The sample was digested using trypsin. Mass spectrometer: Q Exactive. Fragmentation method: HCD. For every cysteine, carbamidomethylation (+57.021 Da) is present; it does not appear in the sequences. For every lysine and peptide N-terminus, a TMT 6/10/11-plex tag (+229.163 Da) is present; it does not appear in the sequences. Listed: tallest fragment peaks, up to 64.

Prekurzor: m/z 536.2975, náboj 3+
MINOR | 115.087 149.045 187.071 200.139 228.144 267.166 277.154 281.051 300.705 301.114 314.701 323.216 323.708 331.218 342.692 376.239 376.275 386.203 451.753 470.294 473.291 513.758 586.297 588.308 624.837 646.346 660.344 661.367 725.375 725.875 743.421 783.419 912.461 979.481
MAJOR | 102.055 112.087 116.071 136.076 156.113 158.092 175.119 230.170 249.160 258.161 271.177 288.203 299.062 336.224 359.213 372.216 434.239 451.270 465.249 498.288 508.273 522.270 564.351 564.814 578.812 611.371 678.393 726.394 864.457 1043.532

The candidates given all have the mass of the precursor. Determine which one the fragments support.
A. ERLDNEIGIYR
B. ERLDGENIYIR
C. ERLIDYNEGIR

(B)

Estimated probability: 99%
Fragment assignments:
m/z 175.119: y1+
m/z 522.270: b7++
m/z 372.216: b4++
m/z 136.076: Imm-Y
m/z 258.161: b2++
m/z 864.457: y7+
m/z 498.288: b2-NH3+
m/z 230.170: cleaved tag
m/z 451.270: y3+
m/z 578.812: b8++
m/z 158.092: y1-NH3+
m/z 465.249: b6++
m/z 249.160: internal IY-CO
m/z 1043.532: b7+
m/z 359.213: b1+
m/z 678.393: y5+
m/z 726.394: b4-NH3+
m/z 288.203: y2+
m/z 112.087: Imm-R-NH3
m/z 611.371: b3-NH3+
m/z 271.177: y2-NH3+
m/z 102.055: Imm-E
m/z 564.351: y4+
m/z 434.239: y3-NH3+
m/z 660.344: b9++
m/z 277.154: internal IY
m/z 783.419: b5-NH3+
m/z 331.218: a1+
m/z 513.758: b7-NH3++
m/z 301.114: internal GEN
m/z 661.367: y5-NH3+
m/z 187.071: internal GE
m/z 624.837: y10++
m/z 314.701: b3++
m/z 979.481: y8+
m/z 743.421: b4+
m/z 912.461: b6-NH3+